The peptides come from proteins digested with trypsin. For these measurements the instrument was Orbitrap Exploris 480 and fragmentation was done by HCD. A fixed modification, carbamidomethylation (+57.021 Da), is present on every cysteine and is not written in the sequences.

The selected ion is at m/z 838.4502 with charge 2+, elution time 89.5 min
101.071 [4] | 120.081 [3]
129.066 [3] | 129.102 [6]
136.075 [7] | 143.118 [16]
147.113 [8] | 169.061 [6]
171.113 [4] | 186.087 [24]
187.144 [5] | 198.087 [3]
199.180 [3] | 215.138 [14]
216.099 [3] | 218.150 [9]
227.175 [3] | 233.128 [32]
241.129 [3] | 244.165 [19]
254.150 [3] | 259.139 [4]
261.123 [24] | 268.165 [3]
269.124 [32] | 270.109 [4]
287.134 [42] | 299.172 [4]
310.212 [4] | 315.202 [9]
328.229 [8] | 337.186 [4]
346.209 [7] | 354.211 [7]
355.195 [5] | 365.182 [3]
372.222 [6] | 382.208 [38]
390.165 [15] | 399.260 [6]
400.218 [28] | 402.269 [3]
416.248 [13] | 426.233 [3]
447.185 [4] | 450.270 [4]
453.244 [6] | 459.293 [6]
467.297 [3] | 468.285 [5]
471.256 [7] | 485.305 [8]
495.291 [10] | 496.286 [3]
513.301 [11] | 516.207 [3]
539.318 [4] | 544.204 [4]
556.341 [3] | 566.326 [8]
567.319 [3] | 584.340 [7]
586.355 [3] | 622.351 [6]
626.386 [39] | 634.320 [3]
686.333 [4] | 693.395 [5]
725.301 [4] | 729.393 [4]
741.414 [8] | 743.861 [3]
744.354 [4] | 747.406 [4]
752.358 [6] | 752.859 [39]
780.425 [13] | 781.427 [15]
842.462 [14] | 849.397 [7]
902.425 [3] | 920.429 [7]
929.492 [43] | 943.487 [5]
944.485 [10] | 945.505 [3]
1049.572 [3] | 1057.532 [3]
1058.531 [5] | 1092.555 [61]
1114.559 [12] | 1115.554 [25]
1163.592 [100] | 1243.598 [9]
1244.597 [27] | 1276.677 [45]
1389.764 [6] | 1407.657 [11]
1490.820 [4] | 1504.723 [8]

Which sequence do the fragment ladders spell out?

The precursor m/z of 838.4502 at charge 2+ translates to a neutral mass of 1674.886 Da.

y ions: C-terminus first, starting mass water plus a proton (19.018):
y1 147.113: +128.095 = K
y2 244.165: +97.052 = P
y3 315.202: +71.037 = A
y4 416.248: +101.046 = T
y6 626.386: +210.138 = a gap that fits L/I + P (order open)
y7 741.414: +115.028 = D
y8 842.462: +101.048 = T
y9 929.492: +87.030 = S
y10 1092.555: +163.063 = Y
y11 1163.592: +71.037 = A
y12 1276.677: +113.085 = L/I
y13 1389.764: +113.087 = L/I
y14 1490.820: +101.056 = T
Going from the last y ion to the whole peptide (MH+): 185.07 = a gap that fits A + N, or G + Q (order open)

From the N-terminus, the b series, with one proton (1.007) as its origin:
b2 186.087: +185.080 = a gap that fits A + N, or G + Q (order open)
b3 287.134: +101.047 = T
b4 400.218: +113.084 = L/I
b5 513.301: +113.083 = L/I
b6 584.340: +71.039 = A
b7 747.406: +163.066 = Y

These singly charged ions give only part of the sequence: (185.080 Da)TLLAYSTD(210.138 Da)TAPK. Leu and Ile weigh the same, so both are written L.

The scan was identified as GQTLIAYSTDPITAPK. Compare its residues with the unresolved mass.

Gap 185.080 -> GQ (185.080)
Gap 210.138 -> PI (210.137)
Total: 1674.883 Da calculated, 1674.886 Da from the precursor.

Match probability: 0.99
Matched peaks: imm(Q) = 101.071, y1-18 = 129.102, imm(Y) = 136.075, y1 = 147.113, b2-17 = 169.061, b2 = 186.087, int TL-28 = 187.144, int LI-28 = 199.180, int TL = 215.138, int LI = 227.175, y2 = 244.165, a3 = 259.139, b3-18 = 269.124, b3-17 = 270.109, b3 = 287.134, y3 = 315.202, a4 = 372.222, b4-18 = 382.208, int TLIA = 399.260, b4 = 400.218, y4 = 416.248, a5 = 485.305, b5-18 = 495.291, b5 = 513.301, a6 = 556.341, b6-18 = 566.326, b6 = 584.340, y6 = 626.386, b7-18 = 729.393, y7 = 741.414, b7 = 747.406, y8 = 842.462, y9 = 929.492, y10 = 1092.555, y11 = 1163.592, y12 = 1276.677, y13 = 1389.764, y14 = 1490.820
Looks chimeric with: GIPYEGNYSAYLQAK (2+, m/z 837.41): b2 = 171.113, y2 = 218.150, b3 = 268.165, y3 = 346.209, y4 = 459.293, y5 = 622.351, y6 = 693.395, y7 = 780.425, y8 = 943.487, y9 = 1057.532, y11 = 1243.598